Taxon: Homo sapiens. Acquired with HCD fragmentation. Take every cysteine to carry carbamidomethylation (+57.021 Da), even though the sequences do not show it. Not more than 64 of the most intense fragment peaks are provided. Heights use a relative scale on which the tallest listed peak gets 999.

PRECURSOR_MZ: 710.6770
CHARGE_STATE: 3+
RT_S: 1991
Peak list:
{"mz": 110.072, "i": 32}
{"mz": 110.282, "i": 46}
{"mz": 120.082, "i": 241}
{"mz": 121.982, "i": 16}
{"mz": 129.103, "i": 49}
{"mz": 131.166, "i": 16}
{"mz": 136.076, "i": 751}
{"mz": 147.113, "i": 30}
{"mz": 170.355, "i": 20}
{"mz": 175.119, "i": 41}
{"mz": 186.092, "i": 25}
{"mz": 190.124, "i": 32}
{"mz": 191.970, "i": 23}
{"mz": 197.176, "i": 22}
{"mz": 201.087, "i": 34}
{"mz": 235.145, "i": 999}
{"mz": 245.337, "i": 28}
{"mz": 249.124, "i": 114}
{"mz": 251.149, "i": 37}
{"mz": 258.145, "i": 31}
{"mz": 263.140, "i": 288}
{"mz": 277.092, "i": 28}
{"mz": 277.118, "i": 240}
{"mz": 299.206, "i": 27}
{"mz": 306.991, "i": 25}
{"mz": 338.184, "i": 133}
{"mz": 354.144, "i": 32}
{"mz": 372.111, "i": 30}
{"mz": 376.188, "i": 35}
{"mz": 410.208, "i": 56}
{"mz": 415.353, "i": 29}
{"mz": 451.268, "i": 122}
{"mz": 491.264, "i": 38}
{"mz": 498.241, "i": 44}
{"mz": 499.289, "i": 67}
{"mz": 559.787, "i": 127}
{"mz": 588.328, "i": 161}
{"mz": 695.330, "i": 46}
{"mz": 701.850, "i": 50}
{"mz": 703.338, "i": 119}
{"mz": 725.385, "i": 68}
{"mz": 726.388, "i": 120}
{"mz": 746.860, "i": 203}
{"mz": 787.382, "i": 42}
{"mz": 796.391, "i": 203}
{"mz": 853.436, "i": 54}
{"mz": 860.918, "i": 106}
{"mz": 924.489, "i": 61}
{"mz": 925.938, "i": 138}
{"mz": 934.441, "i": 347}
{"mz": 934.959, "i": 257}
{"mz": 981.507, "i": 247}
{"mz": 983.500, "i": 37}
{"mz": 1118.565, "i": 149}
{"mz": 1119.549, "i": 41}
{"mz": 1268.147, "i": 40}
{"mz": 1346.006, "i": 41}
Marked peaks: imm H = 110.072, imm F = 120.082, imm Y = 136.076, y1 = 175.119, a2 = 235.145, int FE-CO = 249.124, int HI = 251.149, int VSA = 258.145, b2 = 263.140, int FE = 277.118, y2 = 338.184, int SEH = 354.144, int VFE = 376.188, b3 = 410.208, y3 = 451.268, y8 2+ = 491.264, y9 2+ = 559.787, y4 = 588.328, y12 2+ = 703.338, y5 = 725.385, y13 2+ = 746.860, y14-H2O 2+ = 787.382, b7 = 796.391, y6 = 853.436, y15 2+ = 860.918, y7 = 924.489, y16-NH3 2+ = 925.938, y16 2+ = 934.441, y8 = 981.507, y9 = 1118.565
Peptide call: YVFEVSASEHGAQHHIYR - almost certain
Mass error: +0.6 ppm; Explained intensity: 81%; Species: Homo sapiens